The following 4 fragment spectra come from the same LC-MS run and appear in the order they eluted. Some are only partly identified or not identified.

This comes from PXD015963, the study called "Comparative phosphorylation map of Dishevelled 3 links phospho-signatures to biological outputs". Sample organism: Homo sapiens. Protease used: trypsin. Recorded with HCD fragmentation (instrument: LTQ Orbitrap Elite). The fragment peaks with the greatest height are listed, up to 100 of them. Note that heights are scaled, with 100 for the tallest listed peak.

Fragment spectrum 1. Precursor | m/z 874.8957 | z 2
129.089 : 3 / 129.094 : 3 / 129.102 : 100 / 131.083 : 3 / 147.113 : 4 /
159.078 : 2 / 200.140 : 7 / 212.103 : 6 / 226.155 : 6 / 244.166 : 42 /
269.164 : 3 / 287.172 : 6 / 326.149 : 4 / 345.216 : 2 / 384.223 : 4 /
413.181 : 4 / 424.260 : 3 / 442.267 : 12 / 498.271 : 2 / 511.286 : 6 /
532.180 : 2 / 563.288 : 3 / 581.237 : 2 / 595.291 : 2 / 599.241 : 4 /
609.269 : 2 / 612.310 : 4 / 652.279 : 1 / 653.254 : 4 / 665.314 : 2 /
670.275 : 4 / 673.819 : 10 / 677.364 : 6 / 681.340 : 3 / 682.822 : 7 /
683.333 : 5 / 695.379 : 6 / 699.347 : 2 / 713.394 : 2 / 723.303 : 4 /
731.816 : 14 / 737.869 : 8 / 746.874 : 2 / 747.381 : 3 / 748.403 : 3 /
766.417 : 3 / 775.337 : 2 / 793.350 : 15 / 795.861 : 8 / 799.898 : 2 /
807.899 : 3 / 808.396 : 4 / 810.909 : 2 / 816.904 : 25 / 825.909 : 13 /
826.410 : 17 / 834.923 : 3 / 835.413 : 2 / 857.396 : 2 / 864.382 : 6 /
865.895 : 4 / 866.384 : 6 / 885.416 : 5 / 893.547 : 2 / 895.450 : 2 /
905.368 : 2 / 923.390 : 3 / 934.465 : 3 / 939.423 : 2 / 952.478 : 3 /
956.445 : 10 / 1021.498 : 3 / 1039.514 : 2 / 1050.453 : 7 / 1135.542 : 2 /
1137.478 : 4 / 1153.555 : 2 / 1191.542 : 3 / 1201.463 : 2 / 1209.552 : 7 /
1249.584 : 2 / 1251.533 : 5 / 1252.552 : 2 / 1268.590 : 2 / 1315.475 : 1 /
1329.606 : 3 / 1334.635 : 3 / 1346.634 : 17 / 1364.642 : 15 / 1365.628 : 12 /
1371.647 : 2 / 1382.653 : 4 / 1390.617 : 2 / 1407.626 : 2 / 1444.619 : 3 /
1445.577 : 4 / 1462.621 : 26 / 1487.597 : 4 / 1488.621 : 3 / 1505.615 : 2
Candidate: SAKPNNSGEAPSS[+79.9663]PTPK (98%)
Formula: C69H114N21O30P
Monoisotopic mass: 1747.7778 Da
Mass error: -0.5 ppm
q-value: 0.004
Protein: DNA ligase 3 (LIG3, P49916)
Residues the ladder does not order: S1-A2, G8-E9, P11-S12
Interpreted peaks: y1-H2O at 129.102; y2 at 244.166; y14 at 1462.621; p-H3PO4^2 iso1 at 826.410; y14-H3PO4 at 1364.642; y7 at 793.350; y14^2 at 731.816; p-H3PO4^2 at 825.909; y4 at 442.267; b10 at 956.445; y15^2 at 795.861; b13-H3PO4 at 1209.552; y10 at 1050.453; y14-H3PO4^2 at 682.822; internal AK at 200.140; internal PN at 212.103; y8 at 864.382; y7-H3PO4 at 695.379; b3 at 287.172; y5-H3PO4 at 511.286; p-NH3^2 at 866.384; y2-H2O at 226.155; b9 at 885.416; y12 at 1251.533; y14-NH3^2 at 723.303; y1 at 147.113; internal PNNS at 413.181; b6 at 612.310; b4 at 384.223; y11 at 1137.478; internal PNNSGE at 599.241; y14-NH3 at 1445.577; b15-H2O at 1487.597; internal PNN at 326.149; p-H2O^2 at 865.895; y4-H2O at 424.260; y14-H2O at 1444.619; b15-NH3 at 1488.621; y15-H3PO4^2 iso1 at 747.381; b3-H2O at 269.164; y8-H3PO4 at 766.417; b7-H2O at 681.340; y10-H3PO4 at 952.478; a2 at 131.083; y15-H3PO4^2 at 746.874; b15-H3PO4 at 1407.626; y11-H3PO4 at 1039.514; b7 at 699.347; b10-NH3 at 939.423; y12-H3PO4 at 1153.555; y9-H3PO4 at 895.450; y7-H2O at 775.337; b5 at 498.271; b2 at 159.078; y3 at 345.216; b15 at 1505.615; y5 at 609.269; b6-NH3 at 595.291

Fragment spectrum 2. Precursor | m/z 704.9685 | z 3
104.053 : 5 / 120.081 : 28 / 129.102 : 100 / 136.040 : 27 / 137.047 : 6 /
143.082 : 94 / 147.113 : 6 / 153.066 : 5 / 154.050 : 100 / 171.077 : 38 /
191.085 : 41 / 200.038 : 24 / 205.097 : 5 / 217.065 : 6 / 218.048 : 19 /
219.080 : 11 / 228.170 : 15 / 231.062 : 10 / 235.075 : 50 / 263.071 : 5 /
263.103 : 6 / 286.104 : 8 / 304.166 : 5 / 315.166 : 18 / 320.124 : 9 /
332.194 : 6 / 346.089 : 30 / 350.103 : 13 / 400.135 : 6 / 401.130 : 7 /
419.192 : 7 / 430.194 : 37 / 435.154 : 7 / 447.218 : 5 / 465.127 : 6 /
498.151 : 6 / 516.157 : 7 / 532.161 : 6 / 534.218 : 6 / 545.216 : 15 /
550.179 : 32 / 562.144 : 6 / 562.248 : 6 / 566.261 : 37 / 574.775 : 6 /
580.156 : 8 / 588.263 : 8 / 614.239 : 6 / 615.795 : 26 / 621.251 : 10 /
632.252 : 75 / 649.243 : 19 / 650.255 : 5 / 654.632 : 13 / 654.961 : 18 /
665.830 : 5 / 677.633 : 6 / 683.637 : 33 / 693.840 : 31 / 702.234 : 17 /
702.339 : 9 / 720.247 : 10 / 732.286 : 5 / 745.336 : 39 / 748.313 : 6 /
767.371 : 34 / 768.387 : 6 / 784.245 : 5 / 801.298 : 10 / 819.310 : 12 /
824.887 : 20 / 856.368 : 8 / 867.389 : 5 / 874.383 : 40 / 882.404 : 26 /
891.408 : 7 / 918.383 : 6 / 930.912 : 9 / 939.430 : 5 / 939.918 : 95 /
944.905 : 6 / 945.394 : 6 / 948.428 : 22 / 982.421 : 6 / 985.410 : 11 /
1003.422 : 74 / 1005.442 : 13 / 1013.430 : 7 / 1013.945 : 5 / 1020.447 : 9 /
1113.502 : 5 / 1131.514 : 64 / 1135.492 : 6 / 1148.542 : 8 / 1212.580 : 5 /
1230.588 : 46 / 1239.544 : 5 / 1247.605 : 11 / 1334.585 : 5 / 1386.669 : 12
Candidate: none found

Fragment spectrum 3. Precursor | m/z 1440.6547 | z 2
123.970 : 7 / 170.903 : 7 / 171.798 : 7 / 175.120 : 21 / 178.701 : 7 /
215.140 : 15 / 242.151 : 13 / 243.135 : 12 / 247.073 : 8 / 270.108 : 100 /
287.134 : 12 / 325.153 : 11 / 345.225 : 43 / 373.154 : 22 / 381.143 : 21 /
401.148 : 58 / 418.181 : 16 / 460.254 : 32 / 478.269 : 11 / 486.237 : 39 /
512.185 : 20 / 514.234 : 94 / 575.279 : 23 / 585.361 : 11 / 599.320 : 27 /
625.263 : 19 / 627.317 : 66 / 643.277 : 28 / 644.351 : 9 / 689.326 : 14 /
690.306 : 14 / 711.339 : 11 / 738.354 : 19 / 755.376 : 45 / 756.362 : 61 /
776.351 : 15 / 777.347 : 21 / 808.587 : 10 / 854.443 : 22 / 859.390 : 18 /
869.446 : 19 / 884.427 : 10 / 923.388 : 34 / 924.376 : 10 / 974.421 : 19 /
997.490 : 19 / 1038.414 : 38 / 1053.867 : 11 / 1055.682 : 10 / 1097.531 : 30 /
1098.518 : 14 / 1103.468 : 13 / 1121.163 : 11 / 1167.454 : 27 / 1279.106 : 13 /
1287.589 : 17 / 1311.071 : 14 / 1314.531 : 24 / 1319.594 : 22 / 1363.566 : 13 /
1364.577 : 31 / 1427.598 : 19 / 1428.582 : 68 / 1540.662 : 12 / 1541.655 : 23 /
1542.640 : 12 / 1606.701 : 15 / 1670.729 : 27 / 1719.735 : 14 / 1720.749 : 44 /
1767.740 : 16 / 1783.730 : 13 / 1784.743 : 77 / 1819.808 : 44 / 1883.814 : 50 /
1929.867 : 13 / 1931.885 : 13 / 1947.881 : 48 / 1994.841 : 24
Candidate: IEPGDMLLQVNEINFEN[+0.9840]M[+15.9949]SNDDAVR (60%); IEPGDMLLQVNEINFENM[+15.9949]SN[+0.9840]DDAVR (35%)
Protein: Segment polarity protein dishevelled homolog DVL-3 (DVL3, Q92997)
Interpreted peaks under the best match: internal PGD at 270.108; internal PGDML at 514.234; y15 at 1784.743; y12 at 1428.582; internal PGDMLL at 627.317; b7 at 756.362; internal PGDM at 401.148; y16 at 1883.814; y17-CH4SO at 1947.881; y15-CH4SO at 1720.749; y16-CH4SO at 1819.808; y3 at 345.225; y9 at 1038.414; y8 at 923.388; y4 at 460.254; y12-CH4SO at 1364.577; b6 at 643.277; y10 at 1167.454; y17-NH3 at 1994.841; y11 at 1314.531; y5 at 575.279; y13 at 1541.655; y23^2 at 1319.594; y1 at 175.120; b7-H2O at 738.354; b8 at 869.446; b6-H2O at 625.263; y9-CH4SO at 974.421; y8-CH4SO at 859.390; y23-CH4SO^2 at 1287.589; y14-CH4SO at 1606.701; a2 at 215.140; y7 at 776.351; y23-NH3^2 at 1311.071; y6 at 689.326; internal LQ at 242.151; y10-CH4SO at 1103.468; b2 at 243.135; internal DM at 247.073

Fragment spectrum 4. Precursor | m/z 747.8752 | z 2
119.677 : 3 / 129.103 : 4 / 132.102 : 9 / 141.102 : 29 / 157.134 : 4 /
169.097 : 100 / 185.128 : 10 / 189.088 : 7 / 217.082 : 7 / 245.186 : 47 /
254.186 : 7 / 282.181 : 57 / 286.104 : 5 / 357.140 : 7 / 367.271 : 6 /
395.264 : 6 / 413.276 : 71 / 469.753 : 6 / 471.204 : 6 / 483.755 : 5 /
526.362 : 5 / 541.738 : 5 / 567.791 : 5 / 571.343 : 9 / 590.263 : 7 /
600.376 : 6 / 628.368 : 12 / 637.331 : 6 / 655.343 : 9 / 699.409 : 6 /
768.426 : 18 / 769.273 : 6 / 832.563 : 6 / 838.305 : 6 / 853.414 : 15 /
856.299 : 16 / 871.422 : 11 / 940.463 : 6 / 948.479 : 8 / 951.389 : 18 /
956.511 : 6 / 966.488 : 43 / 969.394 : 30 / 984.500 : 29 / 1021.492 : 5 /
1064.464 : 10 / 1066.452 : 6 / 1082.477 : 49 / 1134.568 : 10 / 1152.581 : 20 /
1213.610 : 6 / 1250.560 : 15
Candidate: DTS[+79.9663]AGKESILPALL (95%)
Formula: C62H108N15O25P
Monoisotopic mass: 1493.7378 Da
Mass error: -1.3 ppm
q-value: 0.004
Protein: Tau-tubulin kinase 2 (TTBK2, Q6IQ55)
Residues the ladder does not order: D1-T2, S3-E7
Interpreted peaks: internal PA at 169.097; y4 at 413.276; internal LPA at 282.181; b10 at 1082.477; y2 at 245.186; b9 at 969.394; b10-H3PO4 at 984.500; internal PA-CO at 141.102; b12-H3PO4 at 1152.581; b9-H2O at 951.389; b8 at 856.299; b12 at 1250.560; b9-H3PO4 at 871.422; internal AL at 185.128; b10-H2O at 1064.464; y1 at 132.102; b4-H3PO4 at 357.140; a2 at 189.088; b2 at 217.082; b11^2 at 590.263; b7 at 769.273; b8-H2O at 838.305; y4-H2O at 395.264; b3-H3PO4 at 286.104; y5 at 526.362; b10^2 at 541.738; internal AL-CO at 157.134